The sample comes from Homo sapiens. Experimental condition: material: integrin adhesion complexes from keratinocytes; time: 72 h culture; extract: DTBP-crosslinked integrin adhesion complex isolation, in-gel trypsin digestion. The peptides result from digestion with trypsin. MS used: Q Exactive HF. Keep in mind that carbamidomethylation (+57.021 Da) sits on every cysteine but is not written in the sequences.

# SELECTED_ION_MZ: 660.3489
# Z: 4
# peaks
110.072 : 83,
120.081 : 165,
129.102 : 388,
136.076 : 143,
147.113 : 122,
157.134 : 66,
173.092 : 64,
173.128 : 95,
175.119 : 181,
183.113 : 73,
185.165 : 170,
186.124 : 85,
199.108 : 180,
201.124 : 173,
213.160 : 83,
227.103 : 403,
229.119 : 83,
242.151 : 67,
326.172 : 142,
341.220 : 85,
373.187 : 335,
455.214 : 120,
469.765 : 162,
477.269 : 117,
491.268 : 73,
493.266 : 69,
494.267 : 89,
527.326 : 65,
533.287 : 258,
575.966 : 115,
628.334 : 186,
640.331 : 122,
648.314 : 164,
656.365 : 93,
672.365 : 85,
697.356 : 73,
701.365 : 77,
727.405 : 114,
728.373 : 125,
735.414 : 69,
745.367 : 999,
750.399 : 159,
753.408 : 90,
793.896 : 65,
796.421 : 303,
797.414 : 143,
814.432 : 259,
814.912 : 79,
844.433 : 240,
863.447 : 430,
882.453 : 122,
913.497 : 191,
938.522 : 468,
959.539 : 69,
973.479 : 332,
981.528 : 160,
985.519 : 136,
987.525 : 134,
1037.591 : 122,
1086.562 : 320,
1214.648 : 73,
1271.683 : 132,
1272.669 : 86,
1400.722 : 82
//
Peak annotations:
745.367 y(6)
863.447 y(15) 2+
227.103 internal PE
373.187 y(6) 2+
973.479 y(8)
1086.562 y(9)
796.421 b(8)-H2O
814.432 b(8)
533.287 y(4)
844.433 y(7)
913.497 b(9)
628.334 b(6)
175.119 y(1)
199.108 b(4)-NH3 2+
201.124 internal EV-CO
648.314 y(5)
750.399 y(13) 2+
326.172 internal VPE
987.525 b(19)-NH3 2+
1271.683 y(11)
640.331 internal PEVEGK
455.214 internal PEVE
575.966 y(15) 3+
727.405 b(7)
186.124 internal KG
229.119 internal EV
1400.722 y(12)
1214.648 y(10)
Possible sequences: {"IKGDVDVSVPEVEGKLEVPDMNIR": 0.99}
PTMs: none
Formula: C114H192N30O39S
Monoisotopic mass: 2637.3684 Da
Mass error: -0.7 ppm
Share of listed intensity explained: 60%
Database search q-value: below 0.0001
Source protein: Neuroblast differentiation-associated protein AHNAK (AHNAK, Q09666)
Order not shown by the fragments: I1-D6, P10-E11, M21-I23